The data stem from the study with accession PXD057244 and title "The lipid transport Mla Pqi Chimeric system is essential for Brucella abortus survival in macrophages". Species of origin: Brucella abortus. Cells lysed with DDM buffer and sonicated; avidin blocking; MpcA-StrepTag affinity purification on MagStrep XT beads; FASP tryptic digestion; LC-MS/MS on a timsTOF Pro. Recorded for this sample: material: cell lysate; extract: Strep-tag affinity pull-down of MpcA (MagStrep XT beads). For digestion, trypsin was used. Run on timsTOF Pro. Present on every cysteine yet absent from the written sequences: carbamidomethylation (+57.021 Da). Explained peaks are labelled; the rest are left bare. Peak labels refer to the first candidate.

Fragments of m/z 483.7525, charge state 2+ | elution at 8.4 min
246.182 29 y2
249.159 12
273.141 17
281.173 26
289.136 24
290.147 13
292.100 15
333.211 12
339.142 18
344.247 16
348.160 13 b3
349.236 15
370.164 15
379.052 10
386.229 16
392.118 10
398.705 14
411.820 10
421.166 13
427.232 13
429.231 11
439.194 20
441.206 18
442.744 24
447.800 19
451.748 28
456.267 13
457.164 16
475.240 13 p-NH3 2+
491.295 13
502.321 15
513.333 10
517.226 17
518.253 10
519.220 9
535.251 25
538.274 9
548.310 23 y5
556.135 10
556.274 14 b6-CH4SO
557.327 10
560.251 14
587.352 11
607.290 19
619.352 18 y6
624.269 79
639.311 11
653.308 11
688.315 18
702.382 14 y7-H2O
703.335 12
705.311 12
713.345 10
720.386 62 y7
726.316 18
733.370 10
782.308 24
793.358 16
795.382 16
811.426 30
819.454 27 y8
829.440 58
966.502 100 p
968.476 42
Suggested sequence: M[+15.9949]VTANSTVK
ID confidence: very strong
Other possibilities: nothing close
Molecular formula: C39H71N11O15S
Monoisotopic mass: 965.4852 Da
Explained intensity: 25%
Cleavages seen: 5 of 8
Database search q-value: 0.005
Protein: 2-dehydro-3-deoxyphosphooctonate aldolase (kdsA, Q57D06)
Protein positions: 1-9
Species: Brucella abortus
Precursor neutral mass: 965.490 Da
Order taken from the database: N5-T7, V8-K9